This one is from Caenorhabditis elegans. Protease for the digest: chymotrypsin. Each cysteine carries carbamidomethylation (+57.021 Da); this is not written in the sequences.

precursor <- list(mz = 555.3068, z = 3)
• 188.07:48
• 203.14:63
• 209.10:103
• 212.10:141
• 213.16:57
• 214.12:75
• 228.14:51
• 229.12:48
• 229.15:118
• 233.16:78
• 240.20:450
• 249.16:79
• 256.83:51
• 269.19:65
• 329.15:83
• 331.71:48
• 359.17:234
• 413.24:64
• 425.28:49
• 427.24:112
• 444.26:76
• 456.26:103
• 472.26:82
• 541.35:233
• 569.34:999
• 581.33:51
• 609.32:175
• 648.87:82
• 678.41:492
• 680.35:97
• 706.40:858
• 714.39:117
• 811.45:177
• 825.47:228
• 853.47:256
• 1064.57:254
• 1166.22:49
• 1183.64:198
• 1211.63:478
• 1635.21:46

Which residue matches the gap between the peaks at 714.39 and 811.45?
Gap 97.06: proline (P), residue mass 97.05.

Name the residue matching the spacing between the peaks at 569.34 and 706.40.
A difference of 137.06 is observed; it matches histidine (H), residue mass 137.06.

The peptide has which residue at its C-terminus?
L/I (leucine or isoleucine).

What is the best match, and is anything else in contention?
IRDAIHFPNFIHAL (confident)

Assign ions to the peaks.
[(203.14, "y2"), (209.10, "HA internal"), (212.10, "PN internal"), (359.17, "FPN internal"), (427.24, "b7++"), (456.26, "b4"), (472.26, "PNFI internal"), (541.35, "a5"), (569.34, "b5"), (609.32, "PNFIH internal"), (678.41, "a6"), (680.35, "PNFIHA internal"), (706.40, "b6"), (714.39, "y6"), (811.45, "y7"), (825.47, "a7"), (853.47, "b7"), (1064.57, "b9"), (1183.64, "a10"), (1211.63, "b10")]

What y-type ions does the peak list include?
y2, y6 and y7.

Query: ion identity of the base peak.
m/z 569.34 is b5: the first 5 residues (IRDAI), charge 1+.